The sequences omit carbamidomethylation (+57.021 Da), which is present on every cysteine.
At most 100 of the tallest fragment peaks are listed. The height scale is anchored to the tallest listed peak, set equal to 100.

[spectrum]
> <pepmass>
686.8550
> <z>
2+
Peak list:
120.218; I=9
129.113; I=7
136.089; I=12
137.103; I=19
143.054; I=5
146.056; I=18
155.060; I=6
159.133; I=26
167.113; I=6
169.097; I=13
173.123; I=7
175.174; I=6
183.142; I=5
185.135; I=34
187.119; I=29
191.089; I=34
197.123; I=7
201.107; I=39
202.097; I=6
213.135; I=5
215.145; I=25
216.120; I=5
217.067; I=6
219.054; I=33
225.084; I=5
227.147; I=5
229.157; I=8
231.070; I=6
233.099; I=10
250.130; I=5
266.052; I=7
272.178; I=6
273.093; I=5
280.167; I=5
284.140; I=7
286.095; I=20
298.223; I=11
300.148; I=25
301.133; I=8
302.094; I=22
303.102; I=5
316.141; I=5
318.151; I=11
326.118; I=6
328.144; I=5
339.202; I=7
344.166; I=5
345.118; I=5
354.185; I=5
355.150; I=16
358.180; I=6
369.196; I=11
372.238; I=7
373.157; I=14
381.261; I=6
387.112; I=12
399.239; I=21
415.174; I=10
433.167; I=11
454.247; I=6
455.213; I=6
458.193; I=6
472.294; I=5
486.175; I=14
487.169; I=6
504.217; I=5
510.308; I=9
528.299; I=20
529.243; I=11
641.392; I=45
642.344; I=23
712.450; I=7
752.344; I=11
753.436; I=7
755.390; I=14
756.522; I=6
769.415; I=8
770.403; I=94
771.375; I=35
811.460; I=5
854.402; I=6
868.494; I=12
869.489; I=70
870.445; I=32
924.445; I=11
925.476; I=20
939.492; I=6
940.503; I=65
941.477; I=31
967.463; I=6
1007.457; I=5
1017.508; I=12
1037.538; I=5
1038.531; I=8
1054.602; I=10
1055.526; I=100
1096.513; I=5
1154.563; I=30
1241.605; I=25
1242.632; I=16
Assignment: MSVDAVEIETLR[Label:13C(6)15N(4)], 99%
PTMs: a heavy SILAC label on R12
Molecular formula: C51[13C]6H99N11[15N]4O21S
Calculated mass: 1371.6943 Da
Precursor error: +0.8 ppm
Matched intensity: 37%
Species: Homo sapiens
Order not shown by the fragments: S2-V3, E9-T10, L11-R12
Peak labels: 167.113 is y1-H2O; 191.089 is a2; 298.223 is y2; 300.148 is b3-H2O; 318.151 is b3; 381.261 is y3-H2O; 415.174 is b4-H2O; 433.167 is b4; 504.217 is b5; 510.308 is y4-H2O; 528.299 is y4; 641.392 is y5; 770.403 is y6; 869.489 is y7; 940.503 is y8; 1037.538 is y9-H2O; 1038.531 is y9-NH3; 1055.526 is y9; 1241.605 is y11

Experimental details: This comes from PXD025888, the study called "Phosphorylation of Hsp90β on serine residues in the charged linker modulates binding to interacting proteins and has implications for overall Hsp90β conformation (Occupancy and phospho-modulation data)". Organism(s): Homo sapiens. The spectra were recorded on Orbitrap Fusion.